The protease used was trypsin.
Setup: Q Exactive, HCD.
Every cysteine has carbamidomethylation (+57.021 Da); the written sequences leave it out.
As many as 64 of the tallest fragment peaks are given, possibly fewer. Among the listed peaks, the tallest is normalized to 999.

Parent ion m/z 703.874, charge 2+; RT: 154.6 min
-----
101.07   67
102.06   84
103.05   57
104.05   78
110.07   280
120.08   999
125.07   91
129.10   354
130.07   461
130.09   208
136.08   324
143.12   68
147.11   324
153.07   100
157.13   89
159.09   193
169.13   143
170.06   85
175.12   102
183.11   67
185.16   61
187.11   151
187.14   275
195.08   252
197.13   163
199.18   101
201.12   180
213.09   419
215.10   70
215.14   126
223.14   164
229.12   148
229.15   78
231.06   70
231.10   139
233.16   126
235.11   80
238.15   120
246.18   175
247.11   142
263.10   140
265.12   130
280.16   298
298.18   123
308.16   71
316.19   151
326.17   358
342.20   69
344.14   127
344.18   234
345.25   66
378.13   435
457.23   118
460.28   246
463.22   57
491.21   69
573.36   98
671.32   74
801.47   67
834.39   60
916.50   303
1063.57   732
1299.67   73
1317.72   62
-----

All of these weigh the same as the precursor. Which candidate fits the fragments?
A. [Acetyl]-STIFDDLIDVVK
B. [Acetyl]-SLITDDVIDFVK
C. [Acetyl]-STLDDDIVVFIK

Answer: A ([Acetyl]-STIFDDLIDVVK). Count of matched b and y ions: 11 for A, 2 for B and 4 for C.

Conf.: very strong
Marked peaks:
102.06,a1
120.08,imm(F)
129.10,y1-18
130.09,y1-17
147.11,y1
187.11,int DV-28
187.14,int TI-28
197.13,int TI-18
201.12,int DL-28
213.09,b2-18
215.10,int DV
215.14,int TI
229.12,int DL
229.15,y2-17
231.06,int DD
231.10,b2
235.11,int FD-28
246.18,y2
263.10,int FD
316.19,a3
326.17,b3-18
342.20,int DLI
344.14,int DDL
344.18,b3
345.25,y3
378.13,int FDD
457.23,int DDLI
460.28,y4
491.21,int IFDD
573.36,y5
801.47,y7
834.39,b7
916.50,y8
1063.57,y9